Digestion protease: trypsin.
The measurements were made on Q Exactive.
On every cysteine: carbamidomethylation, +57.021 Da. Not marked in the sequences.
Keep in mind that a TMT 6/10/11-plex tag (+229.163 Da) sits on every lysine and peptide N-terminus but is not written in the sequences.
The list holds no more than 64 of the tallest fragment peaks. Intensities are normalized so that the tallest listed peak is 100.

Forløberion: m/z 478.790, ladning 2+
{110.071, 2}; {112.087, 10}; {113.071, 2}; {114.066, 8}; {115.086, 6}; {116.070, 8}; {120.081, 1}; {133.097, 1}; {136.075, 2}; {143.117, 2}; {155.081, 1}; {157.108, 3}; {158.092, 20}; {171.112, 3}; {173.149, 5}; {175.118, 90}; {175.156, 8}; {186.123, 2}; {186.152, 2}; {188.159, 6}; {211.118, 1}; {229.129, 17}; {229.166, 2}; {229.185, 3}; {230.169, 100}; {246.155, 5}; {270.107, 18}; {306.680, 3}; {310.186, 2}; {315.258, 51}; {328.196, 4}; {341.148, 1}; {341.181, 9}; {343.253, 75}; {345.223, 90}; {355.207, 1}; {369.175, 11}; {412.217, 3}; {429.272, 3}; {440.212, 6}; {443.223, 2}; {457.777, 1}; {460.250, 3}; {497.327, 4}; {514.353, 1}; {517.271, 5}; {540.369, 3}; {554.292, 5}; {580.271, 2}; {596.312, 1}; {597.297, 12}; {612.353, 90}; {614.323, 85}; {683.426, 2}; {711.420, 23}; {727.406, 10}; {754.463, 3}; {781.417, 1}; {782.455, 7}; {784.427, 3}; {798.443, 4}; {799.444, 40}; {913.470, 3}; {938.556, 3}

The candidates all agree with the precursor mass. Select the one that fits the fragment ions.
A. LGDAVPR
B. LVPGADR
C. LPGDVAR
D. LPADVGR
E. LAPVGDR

It's C: LPGDVAR.

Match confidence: near certain
Fragment matches: 112.087 imm. R-NH3; 143.117 internal-VA-CO; 155.081 internal-PG; 157.108 y1-H2O; 158.092 y1-NH3; 171.112 internal-VA; 175.118 y1; 229.129 y2-NH3; 230.169 tag ion; 246.155 y2; 270.107 internal-PGD; 315.258 a1; 328.196 y3-NH3; 343.253 b1; 345.223 y3; 369.175 internal-PGDV; 440.212 internal-PGDVA; 443.223 y4-NH3; 460.250 y4; 497.327 b3; 517.271 y5; 596.312 y6-H2O; 597.297 y6-NH3; 612.353 b4; 614.323 y6; 683.426 a5; 711.420 b5; 754.463 a6; 782.455 b6